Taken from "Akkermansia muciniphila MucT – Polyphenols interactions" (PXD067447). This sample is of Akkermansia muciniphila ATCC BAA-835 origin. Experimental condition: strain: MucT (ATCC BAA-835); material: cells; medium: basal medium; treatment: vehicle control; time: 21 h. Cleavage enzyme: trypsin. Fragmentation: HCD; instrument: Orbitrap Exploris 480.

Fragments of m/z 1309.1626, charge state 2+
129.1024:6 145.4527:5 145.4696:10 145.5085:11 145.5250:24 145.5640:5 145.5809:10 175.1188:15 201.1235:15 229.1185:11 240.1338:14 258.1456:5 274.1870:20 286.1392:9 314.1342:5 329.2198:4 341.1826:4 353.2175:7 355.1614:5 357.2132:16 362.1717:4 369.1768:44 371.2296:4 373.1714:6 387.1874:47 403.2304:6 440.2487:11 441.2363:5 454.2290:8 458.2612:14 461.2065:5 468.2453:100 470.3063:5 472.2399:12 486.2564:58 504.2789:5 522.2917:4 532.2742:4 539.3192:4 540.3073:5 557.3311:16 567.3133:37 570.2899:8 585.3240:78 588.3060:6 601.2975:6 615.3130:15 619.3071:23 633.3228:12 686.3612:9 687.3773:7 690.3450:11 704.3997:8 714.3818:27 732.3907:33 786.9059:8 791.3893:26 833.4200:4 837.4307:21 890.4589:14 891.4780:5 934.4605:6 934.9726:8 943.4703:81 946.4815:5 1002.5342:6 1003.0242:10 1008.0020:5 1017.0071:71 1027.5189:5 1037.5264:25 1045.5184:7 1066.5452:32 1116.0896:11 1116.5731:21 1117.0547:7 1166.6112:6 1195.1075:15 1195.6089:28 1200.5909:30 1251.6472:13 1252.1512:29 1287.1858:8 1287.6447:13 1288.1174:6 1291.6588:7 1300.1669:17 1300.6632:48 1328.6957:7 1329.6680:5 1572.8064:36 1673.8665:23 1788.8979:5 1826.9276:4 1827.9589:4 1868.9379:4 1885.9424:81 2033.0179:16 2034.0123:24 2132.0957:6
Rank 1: DIGTVVFPDTPFKYFVTASEEVR - 0.99
Modified residues: none; Molecular formula: C122H181N27O37; Bonds covered: 21 of 22
Annotation:
175.1188	y1+
274.1870	y2+
403.2304	y3+
532.2742	y4+
619.3071	y5+
690.3450	y6+
791.3893	y7+
890.4589	y8+
1037.5264	y9+
1200.5909	y10+
1328.6957	y11+
1572.8064	y13+
786.9059	y13++
1673.8665	y14+
837.4307	y14++
1788.8979	y15+
1885.9424	y16+
943.4703	y16++
2033.0179	y17+
1017.0071	y17++
2132.0957	y18+
1066.5452	y18++
1116.0896	y19++
1166.6112	y20++
1195.1075	y21++
1251.6472	y22++
229.1185	b2+
286.1392	b3+
387.1874	b4+
486.2564	b5+
585.3240	b6+
732.3907	b7+
1045.5184	b10+
1826.9276	b16+
601.2975	y5-H2O+
934.4605	y16-H2O++
1008.0020	y17-H2O++
369.1768	b4-H2O+
468.2453	b5-H2O+
567.3133	b6-H2O+
714.3818	b7-H2O+
1027.5189	b10-H2O+
201.1235	a2+
258.1456	a3+
458.2612	a5+
557.3311	a6+
704.3997	a7+
1300.1669	precursor-H2O++
1300.6632	precursor-NH3++
314.1342	int. PDT
357.2132	int. GTVV
371.2296	int. IGTV
461.2065	int. FPDT
1195.6089	y21++ iso1
1252.1512	y22++ iso1
2034.0123	y17+ iso1